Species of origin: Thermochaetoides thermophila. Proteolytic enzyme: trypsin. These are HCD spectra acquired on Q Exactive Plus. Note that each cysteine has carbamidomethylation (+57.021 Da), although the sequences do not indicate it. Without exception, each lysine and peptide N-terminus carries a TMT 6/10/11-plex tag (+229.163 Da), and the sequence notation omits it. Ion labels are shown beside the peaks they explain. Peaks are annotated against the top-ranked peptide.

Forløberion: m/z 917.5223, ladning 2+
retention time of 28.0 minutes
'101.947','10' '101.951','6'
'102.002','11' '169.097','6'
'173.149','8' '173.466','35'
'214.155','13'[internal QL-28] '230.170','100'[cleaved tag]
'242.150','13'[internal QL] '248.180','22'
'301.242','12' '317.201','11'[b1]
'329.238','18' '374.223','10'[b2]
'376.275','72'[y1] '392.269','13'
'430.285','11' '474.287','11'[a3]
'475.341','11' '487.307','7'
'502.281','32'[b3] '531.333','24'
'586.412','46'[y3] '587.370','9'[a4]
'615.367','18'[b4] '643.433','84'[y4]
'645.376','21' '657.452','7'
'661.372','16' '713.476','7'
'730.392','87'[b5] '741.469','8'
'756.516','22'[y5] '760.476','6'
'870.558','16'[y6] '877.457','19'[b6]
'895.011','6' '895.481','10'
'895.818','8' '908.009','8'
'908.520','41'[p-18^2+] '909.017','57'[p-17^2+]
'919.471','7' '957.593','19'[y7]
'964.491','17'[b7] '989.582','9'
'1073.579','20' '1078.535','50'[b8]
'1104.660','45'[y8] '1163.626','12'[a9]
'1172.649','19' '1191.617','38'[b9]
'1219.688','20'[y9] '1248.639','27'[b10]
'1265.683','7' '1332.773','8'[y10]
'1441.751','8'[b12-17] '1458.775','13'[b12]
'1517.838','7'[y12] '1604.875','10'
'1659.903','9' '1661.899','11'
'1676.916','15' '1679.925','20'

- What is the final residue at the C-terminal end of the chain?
  The residue is lysine (K).

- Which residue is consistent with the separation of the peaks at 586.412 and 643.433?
  The residue mass of glycine (G) is 57.021, which matches the gap of 57.021.

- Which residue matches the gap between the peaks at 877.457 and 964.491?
  That is a gap of 87.034, so it matches serine (S) (residue mass 87.032).

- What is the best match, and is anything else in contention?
  - SGQLDFSNLGPLK (0.99)

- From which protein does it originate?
  DUF7918 domain-containing protein (CTHT_0042800, G0SAM4, Chaetomium thermophilum), residues 367 to 379.

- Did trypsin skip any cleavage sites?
  Missed cleavages: none.

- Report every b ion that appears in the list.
  b1, b2, b3, b4, b5, b6, b7, b8, b9, b10 and b12.